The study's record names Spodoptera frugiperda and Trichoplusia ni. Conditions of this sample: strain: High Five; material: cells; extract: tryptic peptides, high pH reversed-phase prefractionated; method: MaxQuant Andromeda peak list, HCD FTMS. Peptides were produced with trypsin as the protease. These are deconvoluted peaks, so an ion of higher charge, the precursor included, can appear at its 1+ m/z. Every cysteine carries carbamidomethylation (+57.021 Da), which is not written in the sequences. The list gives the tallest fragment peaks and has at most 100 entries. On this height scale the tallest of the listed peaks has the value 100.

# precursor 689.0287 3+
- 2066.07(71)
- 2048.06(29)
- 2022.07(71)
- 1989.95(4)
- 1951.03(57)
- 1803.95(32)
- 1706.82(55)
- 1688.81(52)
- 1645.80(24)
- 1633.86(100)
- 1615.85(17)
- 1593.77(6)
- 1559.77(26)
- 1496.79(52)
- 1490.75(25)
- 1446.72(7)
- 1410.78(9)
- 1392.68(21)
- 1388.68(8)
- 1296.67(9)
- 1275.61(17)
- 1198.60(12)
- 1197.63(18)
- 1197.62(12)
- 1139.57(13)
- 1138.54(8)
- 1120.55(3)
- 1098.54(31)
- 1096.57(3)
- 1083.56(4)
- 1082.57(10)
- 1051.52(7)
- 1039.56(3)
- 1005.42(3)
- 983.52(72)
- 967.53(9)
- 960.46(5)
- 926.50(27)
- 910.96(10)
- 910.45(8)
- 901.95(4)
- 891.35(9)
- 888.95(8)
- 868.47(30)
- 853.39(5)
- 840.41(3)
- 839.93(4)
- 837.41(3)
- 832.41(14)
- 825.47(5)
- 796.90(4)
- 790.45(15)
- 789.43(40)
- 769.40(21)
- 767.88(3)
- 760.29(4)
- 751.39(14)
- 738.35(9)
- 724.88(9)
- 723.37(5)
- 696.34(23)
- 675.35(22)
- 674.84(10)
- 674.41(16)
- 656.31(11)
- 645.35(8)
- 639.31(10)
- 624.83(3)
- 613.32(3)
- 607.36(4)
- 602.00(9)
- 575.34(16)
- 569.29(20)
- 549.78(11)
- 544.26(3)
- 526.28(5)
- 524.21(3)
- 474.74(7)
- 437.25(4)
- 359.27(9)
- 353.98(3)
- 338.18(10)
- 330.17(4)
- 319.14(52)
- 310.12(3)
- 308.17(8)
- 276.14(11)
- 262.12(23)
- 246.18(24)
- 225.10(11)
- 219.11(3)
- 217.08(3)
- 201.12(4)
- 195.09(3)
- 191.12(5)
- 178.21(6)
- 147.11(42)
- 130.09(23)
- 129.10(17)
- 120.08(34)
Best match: (+43.01)-AFGLHSLVVDGHDVSELVK
ID confidence: 90%
Also possible: none
Modified residues: carbamylation on the N-terminus
Theoretical neutral mass: 2064.0640 Da
Error: +0.1 ppm
Matched intensity: 67%
Bond coverage: 17 of 18
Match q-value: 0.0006
Observed mass: 2064.064 Da
Assigned peaks:
m/z 120.08: imm. F
m/z 129.10: y1-H2O
m/z 130.09: y1-NH3
m/z 147.11: y1
m/z 195.09: internal-GH
m/z 201.12: internal-SL
m/z 217.08: internal-SE
m/z 225.10: internal-HS
m/z 246.18: y2
m/z 262.12: b2
m/z 276.14: b5-H2O²⁺
m/z 308.17: internal-GLH
m/z 310.12: internal-DGH
m/z 319.14: b3
m/z 330.17: internal-SEL
m/z 338.18: internal-LHS
m/z 359.27: y3
m/z 437.25: internal-HSLV
m/z 549.78: y10²⁺
m/z 569.29: b5
m/z 575.34: y5
m/z 656.31: b6
m/z 674.41: y6
m/z 696.34: b13²⁺
m/z 751.39: b7-H2O
m/z 769.40: b7
m/z 789.43: y7
m/z 868.47: b8
m/z 910.45: b17²⁺
m/z 910.96: b17²⁺ M+1
m/z 926.50: y8
m/z 967.53: b9
m/z 983.52: y9
m/z 1082.57: b10
m/z 1098.54: y10
m/z 1139.57: b11
m/z 1197.62: y11
m/z 1296.67: y12
m/z 1490.75: b14
m/z 1496.79: y14
m/z 1559.77: b15-H2O
m/z 1615.85: y15-H2O
m/z 1633.86: y15
m/z 1688.81: b16-H2O
m/z 1706.82: b16
m/z 1803.95: y17
m/z 1951.03: y18